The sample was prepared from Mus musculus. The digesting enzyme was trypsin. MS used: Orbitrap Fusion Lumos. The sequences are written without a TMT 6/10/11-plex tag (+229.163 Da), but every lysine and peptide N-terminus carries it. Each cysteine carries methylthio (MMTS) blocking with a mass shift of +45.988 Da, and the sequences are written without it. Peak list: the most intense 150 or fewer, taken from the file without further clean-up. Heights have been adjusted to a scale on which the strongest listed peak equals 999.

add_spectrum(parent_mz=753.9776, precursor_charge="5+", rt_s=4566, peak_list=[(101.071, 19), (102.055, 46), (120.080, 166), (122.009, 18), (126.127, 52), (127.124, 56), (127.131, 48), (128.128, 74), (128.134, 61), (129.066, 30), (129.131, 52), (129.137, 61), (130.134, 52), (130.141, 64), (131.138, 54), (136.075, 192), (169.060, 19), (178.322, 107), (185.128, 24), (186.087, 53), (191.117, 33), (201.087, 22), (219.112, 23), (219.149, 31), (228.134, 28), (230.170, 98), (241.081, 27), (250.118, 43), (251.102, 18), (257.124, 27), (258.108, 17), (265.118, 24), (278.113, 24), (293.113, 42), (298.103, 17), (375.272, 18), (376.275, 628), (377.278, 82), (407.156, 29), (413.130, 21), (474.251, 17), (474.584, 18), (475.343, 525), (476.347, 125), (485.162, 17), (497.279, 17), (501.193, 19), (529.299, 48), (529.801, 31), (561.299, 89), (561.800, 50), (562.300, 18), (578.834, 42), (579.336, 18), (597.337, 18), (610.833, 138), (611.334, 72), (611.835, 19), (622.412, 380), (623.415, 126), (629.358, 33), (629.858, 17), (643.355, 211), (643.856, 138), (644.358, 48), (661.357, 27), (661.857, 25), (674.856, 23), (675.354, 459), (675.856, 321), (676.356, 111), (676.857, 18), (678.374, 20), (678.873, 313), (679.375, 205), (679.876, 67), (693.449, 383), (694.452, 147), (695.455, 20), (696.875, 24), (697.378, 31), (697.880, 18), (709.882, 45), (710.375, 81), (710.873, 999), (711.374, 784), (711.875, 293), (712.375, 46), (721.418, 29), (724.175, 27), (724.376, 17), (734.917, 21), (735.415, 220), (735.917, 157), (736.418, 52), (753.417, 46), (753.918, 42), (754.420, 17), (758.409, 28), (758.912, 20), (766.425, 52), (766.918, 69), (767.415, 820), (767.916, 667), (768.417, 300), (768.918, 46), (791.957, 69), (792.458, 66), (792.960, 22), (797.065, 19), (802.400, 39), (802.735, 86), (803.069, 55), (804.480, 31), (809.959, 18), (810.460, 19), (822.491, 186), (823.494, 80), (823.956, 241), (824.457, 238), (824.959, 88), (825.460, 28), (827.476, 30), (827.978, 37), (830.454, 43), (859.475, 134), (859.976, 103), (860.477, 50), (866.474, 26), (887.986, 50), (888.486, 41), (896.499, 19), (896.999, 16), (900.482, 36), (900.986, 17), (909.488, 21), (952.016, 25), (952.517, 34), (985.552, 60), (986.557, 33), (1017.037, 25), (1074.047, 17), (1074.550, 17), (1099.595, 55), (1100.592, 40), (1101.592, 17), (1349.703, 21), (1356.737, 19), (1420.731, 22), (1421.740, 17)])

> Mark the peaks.
imm. Q: 101.071
imm. E: 102.055
imm. F: 120.080
reporter ion: 126.127
reporter ion: 127.124
reporter ion: 127.131
reporter ion: 128.128
reporter ion: 128.134
internal-AG: 129.066
reporter ion: 129.131
reporter ion: 129.137
reporter ion: 130.134
reporter ion: 130.141
reporter ion: 131.138
imm. Y: 136.075
internal-AL: 185.128
internal-GQ: 186.087
internal-AF-CO: 191.117
internal-EA: 201.087
internal-AF: 219.112
internal-IN: 228.134
whole tag: 230.170
internal-NY-CO: 250.118
internal-AGQ: 257.124
internal-QE: 258.108
internal-YE-CO: 265.118
internal-NY: 278.113
internal-YE: 293.113
y1: 376.275
y1 isotope: 377.278
internal-NYE: 407.156
y2: 475.343
y2 isotope: 476.347
b5 2+: 561.299
b5 2+ isotope: 561.800
b5 2+ 2nd isotope: 562.300
b6 2+: 610.833
b6 2+ isotope: 611.334
b6 2+ 2nd isotope: 611.835
y3: 622.412
y3 isotope: 623.415
b7 2+: 675.354
b7 2+ isotope: 675.856
b7 2+ 2nd isotope: 676.356
b7 2+ 3rd isotope: 676.857
y4: 693.449
y4 isotope: 694.452
y4 2nd isotope: 695.455
b8 2+: 710.873
b8 2+ isotope: 711.374
b8 2+ 2nd isotope: 711.875
b8 2+ 3rd isotope: 712.375
b9-H2O 2+: 758.409
b9-H2O 2+ isotope: 758.912
b9 2+: 767.415
b9 2+ isotope: 767.916
b9 2+ 2nd isotope: 768.417
b9 2+ 3rd isotope: 768.918
y5-H2O: 804.480
y5: 822.491
y5 isotope: 823.494
b10 2+: 823.956
b10 2+ isotope: 824.457
b10 2+ 2nd isotope: 824.959
b10 2+ 3rd isotope: 825.460
b11 2+: 859.475
b11 2+ isotope: 859.976
b11 2+ 2nd isotope: 860.477
b12 2+: 887.986
b12 2+ isotope: 888.486
b13 2+: 952.016
b13 2+ isotope: 952.517
y6: 985.552
y6 isotope: 986.557
b15 2+: 1074.047
b15 2+ isotope: 1074.550
y7: 1099.595
y7 isotope: 1100.592
y7 2nd isotope: 1101.592
b7: 1349.703
b8-CH4SO: 1356.737
b8: 1420.731
b8 isotope: 1421.740

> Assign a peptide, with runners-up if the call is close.
M(ox)KEEEVEALLAGQEDSNGCINYEAFVK
Confidence in the match: 99%

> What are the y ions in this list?
y1, y2, y3, y4, y5, y6 and y7.